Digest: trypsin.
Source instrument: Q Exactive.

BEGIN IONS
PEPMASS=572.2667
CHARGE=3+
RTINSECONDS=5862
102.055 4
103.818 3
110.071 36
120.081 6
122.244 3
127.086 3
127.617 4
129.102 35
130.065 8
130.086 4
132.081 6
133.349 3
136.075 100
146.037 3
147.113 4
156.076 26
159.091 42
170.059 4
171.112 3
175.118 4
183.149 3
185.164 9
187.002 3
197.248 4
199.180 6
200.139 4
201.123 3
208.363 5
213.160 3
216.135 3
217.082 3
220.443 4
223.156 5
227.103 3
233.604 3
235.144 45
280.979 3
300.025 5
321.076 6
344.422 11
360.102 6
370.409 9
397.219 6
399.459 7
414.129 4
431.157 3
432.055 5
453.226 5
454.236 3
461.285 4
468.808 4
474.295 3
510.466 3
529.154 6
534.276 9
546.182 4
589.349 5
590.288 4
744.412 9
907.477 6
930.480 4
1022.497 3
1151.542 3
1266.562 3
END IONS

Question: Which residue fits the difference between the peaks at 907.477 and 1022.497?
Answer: Here the gap is 115.020, a match for aspartate (D) with its residue mass of 115.027.

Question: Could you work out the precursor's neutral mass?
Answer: 1713.778 Da, which is the difference m/z − 1.00728 multiplied by 3.

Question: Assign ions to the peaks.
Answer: 156.076 -> y1 +H | 397.219 -> y3 +IQ | 534.276 -> y4 +H | 744.412 -> y6 +PL | 907.477 -> y7 +Y | 454.236 -> y7^2 | 1022.497 -> y8 +D | 1151.542 -> y9 +E | 1266.562 -> y10 +D | 235.144 -> a2 | 360.102 -> int. DED | 431.157 -> int. WDE | 461.285 -> int. PLHI | 546.182 -> int. WDED | 102.055 -> imm. E | 110.071 -> imm. H | 136.075 -> imm. Y | 159.091 -> imm. W

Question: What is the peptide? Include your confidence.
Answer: YVWDEDYPLHIQH
Confidence: near certain

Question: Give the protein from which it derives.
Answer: DNA polymerase (2, P03680, Bacillus phage), residues 275 to 287.